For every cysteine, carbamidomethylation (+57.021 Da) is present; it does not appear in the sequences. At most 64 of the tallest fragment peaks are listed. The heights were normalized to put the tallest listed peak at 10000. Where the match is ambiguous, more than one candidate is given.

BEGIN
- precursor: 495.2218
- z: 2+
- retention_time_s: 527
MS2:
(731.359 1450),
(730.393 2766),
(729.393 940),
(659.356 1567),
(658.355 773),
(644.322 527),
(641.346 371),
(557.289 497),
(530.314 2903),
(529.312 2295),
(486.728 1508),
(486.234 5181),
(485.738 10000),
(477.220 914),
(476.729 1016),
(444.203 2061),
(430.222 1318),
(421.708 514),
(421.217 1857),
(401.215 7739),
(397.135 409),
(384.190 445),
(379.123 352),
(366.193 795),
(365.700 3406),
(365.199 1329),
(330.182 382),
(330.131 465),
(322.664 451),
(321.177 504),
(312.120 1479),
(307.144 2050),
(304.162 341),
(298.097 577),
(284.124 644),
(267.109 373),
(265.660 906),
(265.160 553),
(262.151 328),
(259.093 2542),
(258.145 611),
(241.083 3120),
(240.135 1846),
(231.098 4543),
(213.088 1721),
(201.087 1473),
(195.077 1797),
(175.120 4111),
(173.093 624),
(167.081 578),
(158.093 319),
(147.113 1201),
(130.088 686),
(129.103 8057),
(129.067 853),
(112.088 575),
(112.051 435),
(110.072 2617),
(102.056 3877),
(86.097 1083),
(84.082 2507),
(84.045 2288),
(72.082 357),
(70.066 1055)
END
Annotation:
147.113	y1
307.144	y2
444.203	y3
557.289	y4
644.322	y5
322.664	y5++
731.359	y6
259.093	b2
129.103	y1-H2O
130.088	y1-NH3
241.083	b2-H2O
102.056	a1
231.098	a2
84.045	immonium E-H2O
84.082	immonium K-NH3
86.097	immonium L/I
110.072	immonium H
Proposed peptides:
  EESSIHCK - 99%
Theoretical neutral mass: 988.4284 Da
Matched intensity: 36%
Backbone bonds with an ion: 6 of 7
Protein: Activity-dependent neuroprotector homeobox protein (ADNP, Q9H2P0)
Species: Homo sapiens
Precursor neutral mass: 988.429 Da
Order not shown by the fragments: none
Probable second peptide in the scan: EEAEKPER (2+, m/z 494.24): y1 175.120, y2 304.162, b3 330.131, y3 401.215, y4 529.312, y5 658.355, y6 729.393

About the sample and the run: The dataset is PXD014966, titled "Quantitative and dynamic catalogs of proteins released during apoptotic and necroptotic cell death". Sampled organism(s): Homo sapiens. The sample: time: 1 h; method: label-free. The enzyme used for digestion was trypsin. The data were collected using HCD fragmentation.